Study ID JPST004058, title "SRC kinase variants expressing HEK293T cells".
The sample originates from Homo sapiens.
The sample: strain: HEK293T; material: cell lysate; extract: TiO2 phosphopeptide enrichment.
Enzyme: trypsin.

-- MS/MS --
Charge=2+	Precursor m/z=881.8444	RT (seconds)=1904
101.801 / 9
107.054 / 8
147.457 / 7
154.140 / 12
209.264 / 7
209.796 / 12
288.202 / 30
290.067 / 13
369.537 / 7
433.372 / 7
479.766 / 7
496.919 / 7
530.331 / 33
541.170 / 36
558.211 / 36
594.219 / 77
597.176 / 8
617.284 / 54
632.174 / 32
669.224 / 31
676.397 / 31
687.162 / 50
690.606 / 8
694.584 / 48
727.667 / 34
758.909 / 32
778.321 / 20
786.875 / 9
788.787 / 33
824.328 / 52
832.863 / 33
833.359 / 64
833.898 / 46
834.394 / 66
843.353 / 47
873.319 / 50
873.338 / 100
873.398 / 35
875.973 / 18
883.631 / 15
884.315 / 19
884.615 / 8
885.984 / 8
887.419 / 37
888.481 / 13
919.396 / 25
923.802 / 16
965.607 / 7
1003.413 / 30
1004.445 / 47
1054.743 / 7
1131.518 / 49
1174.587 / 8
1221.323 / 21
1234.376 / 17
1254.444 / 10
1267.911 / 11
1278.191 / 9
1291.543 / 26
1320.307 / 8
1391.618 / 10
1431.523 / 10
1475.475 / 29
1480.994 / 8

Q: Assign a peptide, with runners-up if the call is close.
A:
#1 DY[Phospho]IC[Carbamidomethyl]KDDY[Phospho]IELR [near certain, 99%]

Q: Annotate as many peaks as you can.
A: 873.338: parent-NH3 2+, 833.359: parent-H3PO4 2+ isotope, 824.328: y11 2+, 1131.518: y8, 530.331: y4, 832.863: parent-H3PO4 2+, 632.174: b4, 288.202: y2, 1003.413: y7, 1475.475: b10, 1291.543: y9

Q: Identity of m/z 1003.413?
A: m/z 1003.413 is y7: the last 7 residues (DDYIELR), charge 1+.